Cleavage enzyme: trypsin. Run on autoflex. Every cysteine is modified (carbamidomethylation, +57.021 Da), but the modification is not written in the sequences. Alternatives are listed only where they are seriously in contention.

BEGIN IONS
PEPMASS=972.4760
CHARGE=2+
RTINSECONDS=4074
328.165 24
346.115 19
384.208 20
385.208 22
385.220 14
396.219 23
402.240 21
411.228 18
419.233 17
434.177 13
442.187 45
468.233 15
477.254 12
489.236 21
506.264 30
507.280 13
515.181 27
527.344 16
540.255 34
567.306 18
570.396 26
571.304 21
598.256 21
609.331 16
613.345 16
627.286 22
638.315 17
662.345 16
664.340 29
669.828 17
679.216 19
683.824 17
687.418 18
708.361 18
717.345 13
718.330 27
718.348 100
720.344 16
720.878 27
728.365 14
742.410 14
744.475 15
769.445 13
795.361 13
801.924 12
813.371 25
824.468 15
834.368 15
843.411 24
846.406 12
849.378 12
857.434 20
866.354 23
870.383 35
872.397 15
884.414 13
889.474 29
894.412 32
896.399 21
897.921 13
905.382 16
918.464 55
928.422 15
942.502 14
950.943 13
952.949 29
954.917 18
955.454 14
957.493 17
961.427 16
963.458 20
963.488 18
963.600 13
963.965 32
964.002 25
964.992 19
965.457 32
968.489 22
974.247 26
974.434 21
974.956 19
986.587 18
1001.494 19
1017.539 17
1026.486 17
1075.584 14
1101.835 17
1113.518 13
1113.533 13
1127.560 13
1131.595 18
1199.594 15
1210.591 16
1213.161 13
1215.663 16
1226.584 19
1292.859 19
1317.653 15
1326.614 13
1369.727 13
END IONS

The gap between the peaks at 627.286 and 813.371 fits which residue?
The gap equals 186.085 and corresponds to tryptophan (W), which has a residue mass of 186.079.

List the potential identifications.
HTAMVSWGGVSIPN(deam)SPFR
Confidence: confident, 98%

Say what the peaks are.
  718.348 y6
  918.464 y8
  870.383 b8
  540.255 b5
  963.965 prec-NH3^2
  506.264 y4
  813.371 b7
  627.286 b6
  489.236 y4-NH3
  963.458 prec-H2O^2
  1226.584 b12
  1131.595 y11
  1017.539 y9
  1026.486 b10
  419.233 y3
  1317.653 y12
  1113.518 b11
  795.361 b7-H2O

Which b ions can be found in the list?
b5, b6, b7, b8, b10, b11 and b12.

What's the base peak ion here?
The ion y6 accounts for m/z 718.348: the last 6 residues (PNSPFR), charge 1+.

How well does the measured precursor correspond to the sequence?
Calc. m/z 972.4753, error +0.8 ppm.

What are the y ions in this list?
y3, y4, y6, y8, y9, y11 and y12.